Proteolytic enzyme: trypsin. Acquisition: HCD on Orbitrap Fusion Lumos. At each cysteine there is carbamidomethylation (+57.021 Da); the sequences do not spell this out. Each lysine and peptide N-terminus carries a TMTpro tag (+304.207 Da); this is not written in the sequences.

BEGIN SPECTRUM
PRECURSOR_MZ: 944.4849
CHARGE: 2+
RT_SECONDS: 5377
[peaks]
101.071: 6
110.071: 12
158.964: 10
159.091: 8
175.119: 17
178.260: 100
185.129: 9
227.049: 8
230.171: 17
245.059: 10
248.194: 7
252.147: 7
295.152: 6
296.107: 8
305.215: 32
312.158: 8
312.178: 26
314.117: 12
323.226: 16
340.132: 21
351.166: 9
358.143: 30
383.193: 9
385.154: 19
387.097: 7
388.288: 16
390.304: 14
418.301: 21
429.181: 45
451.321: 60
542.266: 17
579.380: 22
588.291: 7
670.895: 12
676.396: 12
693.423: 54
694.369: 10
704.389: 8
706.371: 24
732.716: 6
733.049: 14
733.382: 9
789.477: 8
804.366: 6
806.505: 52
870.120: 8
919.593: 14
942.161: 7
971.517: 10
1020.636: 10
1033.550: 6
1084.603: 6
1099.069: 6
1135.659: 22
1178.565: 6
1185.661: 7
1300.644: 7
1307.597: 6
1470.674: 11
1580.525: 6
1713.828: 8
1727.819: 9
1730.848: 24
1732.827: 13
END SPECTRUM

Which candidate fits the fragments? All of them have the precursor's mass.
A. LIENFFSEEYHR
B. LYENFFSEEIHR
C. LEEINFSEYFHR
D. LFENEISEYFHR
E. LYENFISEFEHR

E fits best. Matched b and y ions by option: 5 for A, 8 for B, 7 for C, 5 for D and 11 for E.

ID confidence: high
Fragment ions:
y1 +R 175.12
y2 +H 312.18
y4 +FE 588.29
y6 +SE 804.37
y9 +NFI 1178.57
y10 +E 1307.60
y11 +Y 1470.67
b1 +L 418.30
b5 971.52
b6 +I 1084.60
b11 1713.83
y2-NH3 295.15
a1 390.30
H immonium 110.07
intact tag 305.22